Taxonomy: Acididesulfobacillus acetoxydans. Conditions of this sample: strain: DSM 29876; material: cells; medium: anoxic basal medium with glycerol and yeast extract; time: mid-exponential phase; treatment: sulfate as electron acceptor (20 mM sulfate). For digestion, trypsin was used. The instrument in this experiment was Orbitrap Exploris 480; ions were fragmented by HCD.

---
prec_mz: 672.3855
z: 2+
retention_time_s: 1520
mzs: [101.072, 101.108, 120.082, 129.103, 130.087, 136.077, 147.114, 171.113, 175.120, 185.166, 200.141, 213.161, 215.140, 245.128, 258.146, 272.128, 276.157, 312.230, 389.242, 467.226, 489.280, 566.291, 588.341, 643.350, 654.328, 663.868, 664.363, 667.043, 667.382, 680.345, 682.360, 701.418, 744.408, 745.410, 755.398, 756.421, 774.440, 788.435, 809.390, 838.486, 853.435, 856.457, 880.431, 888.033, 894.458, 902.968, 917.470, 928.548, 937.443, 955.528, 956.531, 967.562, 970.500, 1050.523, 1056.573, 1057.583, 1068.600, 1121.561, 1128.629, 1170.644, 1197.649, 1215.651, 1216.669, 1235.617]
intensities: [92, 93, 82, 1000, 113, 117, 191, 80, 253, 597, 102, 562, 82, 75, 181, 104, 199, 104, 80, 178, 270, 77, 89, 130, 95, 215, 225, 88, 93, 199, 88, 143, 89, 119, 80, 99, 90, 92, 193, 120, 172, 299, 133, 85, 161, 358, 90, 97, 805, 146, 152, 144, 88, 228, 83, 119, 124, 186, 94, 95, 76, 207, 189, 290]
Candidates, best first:
- KSAENLLQAIEK (prob. 0.99)
Modified residues: none; Calculated monoisotopic mass: 1342.7456 Da; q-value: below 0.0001; Source protein: DNA ligase (ligA, A0A8S0XZ62); Position in protein: 521-532; Measured neutral mass: 1342.756 Da
Explained peaks: y1-H2O at 129.103 | p-NH3++ at 663.868 | y11 at 1215.651 | y2 at 276.157 | y1 at 147.114 | y2-H2O at 258.146 | b9 M+1 at 956.531 | b9 at 955.528 | y6 at 701.418 | b6 at 643.350 | b10 at 1068.600 | y9 at 1057.583 | y1-NH3 at 130.087 | b7 at 756.421 | y8 at 928.548 | y10 at 1128.629 | a1 at 101.108 | immonium Q at 101.072 | y5 at 588.341 | y3 at 389.242 | b11 at 1197.649
Further peaks fit a co-eluting peptide: VIVAEAAKNALGAENVYER, 3+, precursor 673.03. Ions: y1 at 175.120 | b2 at 213.161 | b3 at 312.230 | y3 at 467.226 | y4 at 566.291 | y8 at 937.443 | b10 at 967.562 | y9 at 1050.523 | y10 at 1121.561